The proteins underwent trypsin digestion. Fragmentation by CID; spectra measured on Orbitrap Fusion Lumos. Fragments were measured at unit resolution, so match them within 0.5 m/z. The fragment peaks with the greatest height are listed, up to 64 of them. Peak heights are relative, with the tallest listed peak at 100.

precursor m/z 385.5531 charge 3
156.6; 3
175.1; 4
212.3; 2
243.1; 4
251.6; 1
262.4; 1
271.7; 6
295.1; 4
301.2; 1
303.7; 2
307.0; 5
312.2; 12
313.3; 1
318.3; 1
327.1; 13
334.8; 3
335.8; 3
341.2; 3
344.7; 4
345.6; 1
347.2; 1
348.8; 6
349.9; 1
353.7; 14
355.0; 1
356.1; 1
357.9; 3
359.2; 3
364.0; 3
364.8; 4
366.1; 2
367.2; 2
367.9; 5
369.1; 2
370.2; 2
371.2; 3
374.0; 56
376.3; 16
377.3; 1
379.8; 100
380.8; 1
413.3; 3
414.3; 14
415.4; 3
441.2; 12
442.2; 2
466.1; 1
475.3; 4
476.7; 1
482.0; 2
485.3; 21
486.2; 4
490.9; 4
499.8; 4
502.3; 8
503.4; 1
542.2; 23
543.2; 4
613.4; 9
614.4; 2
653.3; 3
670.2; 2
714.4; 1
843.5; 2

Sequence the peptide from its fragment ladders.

With m/z 385.5531 and charge 3+, the precursor has a neutral mass of 1153.637 Da.

Reading the y ions from the C-terminus, with water plus a proton (19.018) as the start:
y1 175.1: +156.1 = R
y2 312.2: +137.1 = H
y3 441.2: +129.0 = E
y4 542.2: +101.0 = T
Last y -> MH+ (whole peptide): 612.4 = an unread stretch

b series (read from the N-terminus; start 1.007, a proton):
b2 414.3: +413.3 = possibly A + L/I, or P + S, after taking off the terminal +229.16 (order not shown)
b3 485.3: +71.0 = A
b4 613.4: +128.1 = Q
b6 843.5: +230.1 = possibly D + D, or E + T, or M + V (order not shown)
From the last b ion to the whole peptide (MH+, less water): 293.1 = possibly H + R (order not shown)

From these steps alone: {413.3}AQTEHR.

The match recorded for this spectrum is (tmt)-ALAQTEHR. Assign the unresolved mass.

413.3 Da is (tmt)-AL, whose residues add up to 413.284.
Calculated mass 1153.641 Da; observed 1153.637 Da.

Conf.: 0.99
Matched peaks: 156.6 is y2^2, 175.1 is y1, 271.7 is y4^2, 295.1 is y2-17, 312.2 is y2, 327.1 is y5-17^2 or y5-18^2, 348.8 is b5-18^2, 357.9 is b5^2, 371.2 is y6^2, 379.8 is precursor-18^3, 413.3 is b6-18^2, 414.3 is b2, 415.4 is b2 M+1, 441.2 is y3, 442.2 is y3 M+1, 485.3 is b3, 486.2 is b3 M+1, 490.9 is b7^2, 542.2 is y4, 543.2 is y4 M+1, 613.4 is b4, 614.4 is b4 M+1, 653.3 is y5-17, 843.5 is b6